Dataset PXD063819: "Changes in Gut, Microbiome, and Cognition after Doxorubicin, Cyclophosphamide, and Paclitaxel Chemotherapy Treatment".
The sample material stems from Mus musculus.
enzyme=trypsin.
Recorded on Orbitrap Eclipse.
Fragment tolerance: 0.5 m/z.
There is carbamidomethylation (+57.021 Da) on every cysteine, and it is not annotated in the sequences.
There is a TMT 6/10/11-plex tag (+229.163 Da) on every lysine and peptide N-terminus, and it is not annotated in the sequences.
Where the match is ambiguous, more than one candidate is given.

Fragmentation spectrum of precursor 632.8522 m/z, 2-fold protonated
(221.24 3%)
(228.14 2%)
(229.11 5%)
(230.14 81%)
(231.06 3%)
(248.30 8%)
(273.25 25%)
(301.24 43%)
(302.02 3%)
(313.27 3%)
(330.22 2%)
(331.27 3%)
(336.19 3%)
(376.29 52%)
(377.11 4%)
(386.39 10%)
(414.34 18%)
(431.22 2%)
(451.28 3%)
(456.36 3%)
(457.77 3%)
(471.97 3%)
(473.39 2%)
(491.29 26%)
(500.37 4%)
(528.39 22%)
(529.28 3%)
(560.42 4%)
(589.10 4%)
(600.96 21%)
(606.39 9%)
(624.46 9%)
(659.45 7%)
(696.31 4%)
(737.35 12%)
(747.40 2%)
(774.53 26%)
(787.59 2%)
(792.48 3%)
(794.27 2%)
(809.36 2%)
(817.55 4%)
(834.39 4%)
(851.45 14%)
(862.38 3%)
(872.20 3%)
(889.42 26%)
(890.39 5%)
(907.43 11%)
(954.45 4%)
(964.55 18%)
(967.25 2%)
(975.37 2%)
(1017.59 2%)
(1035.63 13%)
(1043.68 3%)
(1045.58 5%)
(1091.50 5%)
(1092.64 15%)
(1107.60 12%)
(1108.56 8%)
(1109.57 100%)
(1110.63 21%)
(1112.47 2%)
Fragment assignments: 376.29 y1, 491.29 y2, 606.39 y3, 737.35 y4, 851.45 y5, 964.55 y6, 301.24 b1, 414.34 b2, 528.39 b3, 659.45 b4, 774.53 b5, 889.42 b6, 473.39 y2-18, 834.39 y5-17, 273.25 a1, 386.39 a2, 500.37 a3, 377.11 y1+i, 529.28 b3+i, 890.39 b6+i
Hits:
1. ALNMDDK, 99%
Mods: only the fixed ones
Elemental formula: C48[13C]8H95N11[15N]2O17S
Calculated mass: 1263.6899 Da
Precursor error: -0.0 ppm